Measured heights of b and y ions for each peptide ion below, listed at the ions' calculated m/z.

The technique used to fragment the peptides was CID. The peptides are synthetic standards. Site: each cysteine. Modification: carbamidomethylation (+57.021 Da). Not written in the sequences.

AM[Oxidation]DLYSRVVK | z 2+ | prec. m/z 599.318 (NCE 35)
1051.524 100 b9+
751.446 76 y6+
952.456 54 b8+
979.557 51 y8+
588.383 49 y5+
334.107 42 b3+
864.530 40 y7+
432.769 39 y7++
490.282 39 y8++
476.731 32 b8++
563.800 23 y9++
427.197 19 b7++
853.387 16 b7+
501.351 15 y4+
246.181 14 y2+
526.266 14 b9++
447.191 12 b4+
219.080 11 b2+
376.227 5 y6++
345.250 4 y3+
610.254 3 b5+
697.286 3 b6+

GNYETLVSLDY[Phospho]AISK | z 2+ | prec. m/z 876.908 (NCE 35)
976.439 100 y8+
977.494 28 b9+
1075.507 28 y9+
777.378 24 b7+
776.323 16 y6+
661.296 11 y5+
864.410 10 b8+
889.407 10 y7+
1289.639 10 y11+
1188.591 9 y10+
848.398 8 y14++
678.309 7 b6+
791.376 7 y13++
1519.672 7 b13+
1606.704 4 b14+
418.266 3 y4+
565.225 3 b5+
1418.681 3 y12+
347.229 2 y3+
464.178 2 b4+
645.323 2 y11++
1092.521 2 b10+
1335.550 2 b11+
1406.588 2 b12+
335.135 1 b3+
709.844 1 y12++

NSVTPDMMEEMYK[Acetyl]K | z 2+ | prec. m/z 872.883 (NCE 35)
1343.568 100 y10+
1444.616 49 y11+
722.811 25 y11++
402.198 17 b4+
672.288 15 y10++
301.151 10 b3+
772.346 9 y12++
1000.448 9 y7+
480.282 6 y3+
815.862 6 y13++
611.322 5 y4+
740.365 5 y5+
1131.488 4 y8+
1265.485 4 b11+
317.218 3 y2+
745.319 3 b7+
799.830 3 b13++
1543.684 3 y12+
1598.654 3 b13+
1246.515 2 y9+
1428.548 2 b12+
500.728 1 y7++
566.248 1 y8++
614.278 1 b6+
1005.402 1 b9+
1134.444 1 b10+

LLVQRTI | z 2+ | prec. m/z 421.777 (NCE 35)
365.235 100 y6++
616.378 29 y5+
308.692 24 y5++
389.251 18 y3+
356.229 14 b6++
305.705 6 b5++
454.302 5 b4+
711.451 5 b6+
729.462 4 y6+
132.102 2 y1+
227.175 2 b2+
233.150 2 y2+
610.404 2 b5+

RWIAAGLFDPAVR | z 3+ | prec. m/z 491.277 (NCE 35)
458.264 100 b8++
704.373 87 y6+
384.729 72 b7++
557.304 67 y5+
442.277 62 y4+
352.690 58 y6++
768.452 58 b7+
515.777 43 b9++
655.367 35 b6+
473.261 33 y9++
598.346 32 b5+
437.743 17 y8++
658.362 16 y12++
221.642 14 y4++
456.272 14 b3+
409.232 13 y7++
599.822 10 b11++
527.309 9 b4+
649.356 9 b12++
274.187 7 y2+
175.119 6 y1+
279.156 6 y5++
328.187 6 b6++
345.224 4 y3+
564.303 4 b10++
1030.547 4 b9+
299.677 3 b5++
264.158 1 b4++
508.780 1 y10++
817.457 1 y7+
874.478 1 y8+
915.520 1 b8+

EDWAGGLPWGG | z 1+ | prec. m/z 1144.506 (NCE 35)
729.320 100 b7+
1012.452 49 b9+
416.193 45 y4+
1069.474 26 b10+
900.436 14 y9+
643.320 7 y7+
529.277 4 y5+
586.298 4 y6+
826.373 4 b8+
714.357 3 y8+

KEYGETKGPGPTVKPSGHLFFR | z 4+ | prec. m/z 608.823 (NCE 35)
725.716 100 y20+++
798.936 68 y15++
532.960 51 y15+++
582.340 39 y4+
960.505 35 y8+
770.425 33 y14++
671.362 28 y19+++
481.602 26 y13+++
693.388 21 y12++
544.804 19 y9++
480.756 18 y8++
594.338 18 y10++
721.899 18 y13++
469.256 16 y3+
513.953 16 y14+++
836.415 16 b7+
572.785 14 b11++
575.658 14 y16+++
462.594 12 y12+++
655.346 12 b19+++
719.399 12 y5+
753.392 12 b21+++
862.983 12 y16++
704.369 11 b20+++
857.444 11 b17++
240.471 9 y5+++
524.259 9 b10++
736.891 9 b14++
776.420 9 y6+
863.452 9 y7+
552.958 7 b16+++
708.320 7 b6+
785.417 7 b15++
828.933 7 b16++
913.507 7 y17++
288.489 5 y7+++
360.203 5 y5++
388.714 5 y6++
447.222 5 b8++
478.230 5 b4+
495.748 5 b9++
617.651 5 b18+++
623.309 5 b12++
644.862 5 y11++
652.355 5 y18+++
1006.539 5 y19++
1088.600 5 y9+
175.119 4 y1+
258.145 4 b2+
304.140 4 b5++
322.187 4 y2+
349.842 4 b10+++
415.875 4 b12+++
421.208 4 b3+
430.244 4 y11+++
432.230 4 y7++
491.596 4 b14+++
893.436 4 b8+
259.478 2 y6+++
354.664 2 b6++
396.561 2 y10+++
448.898 2 b13+++
925.973 2 b18++
978.029 2 y18++

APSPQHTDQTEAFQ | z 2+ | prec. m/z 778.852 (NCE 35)
705.818 100 b13++
632.284 37 b12++
1263.560 22 b12+
1192.523 20 b11+
596.765 17 b11++
962.433 9 b9+
1063.480 9 b10+
834.374 8 b8+
618.299 7 b6+
294.145 6 y2+
1410.628 6 b13+
719.347 5 b7+
743.334 5 y13++
651.291 4 y11++
365.182 3 y3+
481.241 3 b5+
723.331 3 y6+
532.244 2 b10++
595.272 2 y5+
939.405 2 y8+
1076.464 2 y9+
1301.576 2 y11+
494.225 1 y4+
694.807 1 y12++
838.358 1 y7+